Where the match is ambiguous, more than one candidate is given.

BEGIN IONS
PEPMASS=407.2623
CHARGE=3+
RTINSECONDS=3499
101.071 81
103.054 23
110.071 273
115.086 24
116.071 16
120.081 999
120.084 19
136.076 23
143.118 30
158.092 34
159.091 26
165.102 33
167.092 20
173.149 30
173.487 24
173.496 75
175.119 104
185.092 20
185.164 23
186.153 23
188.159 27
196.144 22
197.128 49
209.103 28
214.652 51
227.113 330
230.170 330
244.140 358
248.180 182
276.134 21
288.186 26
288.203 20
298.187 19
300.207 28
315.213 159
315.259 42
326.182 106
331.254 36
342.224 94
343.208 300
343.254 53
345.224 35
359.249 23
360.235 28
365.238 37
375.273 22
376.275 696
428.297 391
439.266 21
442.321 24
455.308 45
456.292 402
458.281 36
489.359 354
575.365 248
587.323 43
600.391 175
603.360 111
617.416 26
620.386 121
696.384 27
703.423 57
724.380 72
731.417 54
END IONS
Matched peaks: 376.275: y1; 489.359: y2; 617.416: y3; 244.140: b2; 343.208: b3; 456.292: b4; 603.360: b5; 731.417: b6; 359.249: y1-17; 600.391: y3-17; 227.113: b2-17; 326.182: b3-17; 439.266: b4-17; 315.213: a3; 428.297: a4; 575.365: a5; 703.423: a6; 276.134: int FQ; 101.071: imm(Q); 120.081: imm(F); 230.170: tag ion
What it could be:
1. SRVIFQLK[+229.1629]: 0.99
Formula: C54[13C]4H99N14[15N]O13 | Calculated monoisotopic mass: 1218.7651 Da | Error: -0.1 ppm | Backbone bonds with an ion: 6 of 7

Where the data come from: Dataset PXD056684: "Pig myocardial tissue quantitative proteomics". This one is from Sus scrofa domesticus. Protease for the digest: trypsin. Fragment spectra were generated by HCD and measured on Orbitrap Fusion.